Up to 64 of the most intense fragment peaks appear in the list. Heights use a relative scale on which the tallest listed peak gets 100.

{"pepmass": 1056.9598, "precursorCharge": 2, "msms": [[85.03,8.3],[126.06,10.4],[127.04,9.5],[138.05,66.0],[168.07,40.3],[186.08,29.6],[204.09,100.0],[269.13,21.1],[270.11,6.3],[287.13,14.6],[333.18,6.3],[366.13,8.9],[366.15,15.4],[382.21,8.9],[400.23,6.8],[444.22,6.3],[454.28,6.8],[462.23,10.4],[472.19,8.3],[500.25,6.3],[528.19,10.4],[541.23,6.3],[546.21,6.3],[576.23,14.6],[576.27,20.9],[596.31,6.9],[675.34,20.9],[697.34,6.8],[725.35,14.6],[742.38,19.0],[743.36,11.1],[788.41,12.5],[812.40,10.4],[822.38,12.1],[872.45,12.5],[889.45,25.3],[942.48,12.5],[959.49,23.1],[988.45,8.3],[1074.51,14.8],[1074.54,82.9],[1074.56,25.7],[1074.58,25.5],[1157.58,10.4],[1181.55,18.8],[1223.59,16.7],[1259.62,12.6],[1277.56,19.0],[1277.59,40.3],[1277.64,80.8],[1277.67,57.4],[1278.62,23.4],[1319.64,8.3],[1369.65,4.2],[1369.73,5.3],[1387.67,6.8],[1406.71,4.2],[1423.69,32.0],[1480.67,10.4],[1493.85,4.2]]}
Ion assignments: 204.09 ox HexNAc, 1074.54 Y0, 1277.64 Y1, 138.05 ox HexNAc fragment, 168.07 ox HexNAc-2H2O, 1423.69 Y1+Fuc, 186.08 ox HexNAc-H2O, 889.45 y8, 269.13 b3-H2O, 576.27 y5, 675.34 y6, 742.38 b7, 287.13 b3, 725.35 b7-NH3, 788.41 y7, 872.45 y8-NH3, 942.48 y9-H2O, 462.23 y4, 528.19 ox Hex2HexNAc, 1480.67 Y2, 382.21 b4-H2O, 596.31 b6-NH3, 270.11 b3-NH3, 444.22 y4-H2O
Assignment: N(HexNAc2Hex3Fuc1)ATLVNEADK
Match probability: 90%
PTMs: an N-glycan of composition HexNAc2Hex3Fuc1 on N1
Molecular formula: C84H141N15O47
Monoisotopic mass: 2111.9104 Da
Backbone bonds with an ion: 6 of 9
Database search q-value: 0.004
Source protein: Aminopeptidase N (ANPEP, P15144)
Organism: Homo sapiens
Measured neutral mass: 2111.905 Da
Order taken from the database: N1-A2, A8-K10

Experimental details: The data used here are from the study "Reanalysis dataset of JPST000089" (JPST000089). Source organism: Homo sapiens. Sample details: strain: TIG-120; material: dermal fibroblast cells. Peptides were produced with trypsin as the protease. The instrument in this experiment was TripleTOF 5600.